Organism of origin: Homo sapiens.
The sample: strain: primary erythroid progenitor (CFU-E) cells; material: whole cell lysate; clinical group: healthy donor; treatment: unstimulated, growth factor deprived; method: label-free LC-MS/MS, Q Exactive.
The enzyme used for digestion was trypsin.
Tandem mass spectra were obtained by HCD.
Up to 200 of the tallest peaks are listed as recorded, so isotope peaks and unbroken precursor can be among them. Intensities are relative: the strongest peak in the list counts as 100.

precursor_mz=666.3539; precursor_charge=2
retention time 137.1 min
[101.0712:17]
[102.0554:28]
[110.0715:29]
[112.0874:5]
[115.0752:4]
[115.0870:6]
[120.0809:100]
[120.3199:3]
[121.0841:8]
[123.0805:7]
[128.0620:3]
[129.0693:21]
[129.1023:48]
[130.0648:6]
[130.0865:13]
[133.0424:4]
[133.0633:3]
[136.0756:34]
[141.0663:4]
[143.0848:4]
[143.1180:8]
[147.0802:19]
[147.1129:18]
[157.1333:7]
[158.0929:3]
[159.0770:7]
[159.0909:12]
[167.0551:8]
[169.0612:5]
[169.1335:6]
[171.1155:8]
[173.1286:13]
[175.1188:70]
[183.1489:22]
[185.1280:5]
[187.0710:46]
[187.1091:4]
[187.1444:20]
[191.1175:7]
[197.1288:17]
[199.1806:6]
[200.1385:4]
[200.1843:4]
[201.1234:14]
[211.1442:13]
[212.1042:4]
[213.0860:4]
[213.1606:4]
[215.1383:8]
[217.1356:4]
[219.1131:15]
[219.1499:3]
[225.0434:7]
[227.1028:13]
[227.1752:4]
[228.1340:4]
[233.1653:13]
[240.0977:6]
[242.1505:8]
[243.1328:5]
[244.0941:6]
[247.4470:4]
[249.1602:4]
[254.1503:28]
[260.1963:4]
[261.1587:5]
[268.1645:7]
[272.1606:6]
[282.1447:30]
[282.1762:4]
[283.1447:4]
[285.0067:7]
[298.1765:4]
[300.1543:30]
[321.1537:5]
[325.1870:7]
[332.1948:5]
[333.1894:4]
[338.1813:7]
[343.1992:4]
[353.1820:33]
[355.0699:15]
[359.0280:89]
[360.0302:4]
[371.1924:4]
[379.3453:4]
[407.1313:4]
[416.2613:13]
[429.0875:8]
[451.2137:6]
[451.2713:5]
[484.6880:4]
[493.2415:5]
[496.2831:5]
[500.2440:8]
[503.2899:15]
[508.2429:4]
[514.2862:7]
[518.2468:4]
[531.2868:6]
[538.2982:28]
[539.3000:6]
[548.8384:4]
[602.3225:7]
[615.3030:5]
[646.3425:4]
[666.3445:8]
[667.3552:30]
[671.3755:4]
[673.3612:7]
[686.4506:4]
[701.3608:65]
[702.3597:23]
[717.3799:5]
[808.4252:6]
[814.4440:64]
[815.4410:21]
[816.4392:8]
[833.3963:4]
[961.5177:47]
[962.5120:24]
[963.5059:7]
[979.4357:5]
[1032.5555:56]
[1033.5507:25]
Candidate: EGIAFLYSLYR
Confidence: very high
Matched intensity: 51%; Backbone bonds with an ion: 8 of 10; From protein: DNA excision repair protein ERCC-6-like (ERCC6L, Q2NKX8); Residues: 102-112; Taxon: Homo sapiens; Measured neutral mass: 1330.693 Da; Residues the ladder does not order: E1-G2, S8-L9
Fragment assignments: a1 at 102.0554; immonium R-NH3 at 112.0874; immonium F at 120.0809; immonium F 13C at 121.0841; immonium Y at 136.0756; internal IA-CO at 157.1333; y1-NH3 at 158.0929; a2 at 159.0770; b2-H2O at 169.0612; internal SL-CO at 173.1286; y1 at 175.1188; internal IA at 185.1280; b2 at 187.0710; internal AF-CO at 191.1175; internal SL at 201.1234; internal AF at 219.1131; internal FL-CO at 233.1653; internal GIA at 242.1505; internal FL at 261.1587; a3 at 272.1606; b3-H2O at 282.1447; b3 at 300.1543; y2-NH3 at 321.1537; internal IAF at 332.1948; y2 at 338.1813; a4 at 343.1992; b4-H2O at 353.1820; b4 at 371.1924; y4 at 538.2982; y4 13C at 539.3000; y5 at 701.3608; y5 13C at 702.3597; y6 at 814.4440; y6 13C at 815.4410; y6 13C2 at 816.4392; y7 at 961.5177; y8 at 1032.5555; y8 13C at 1033.5507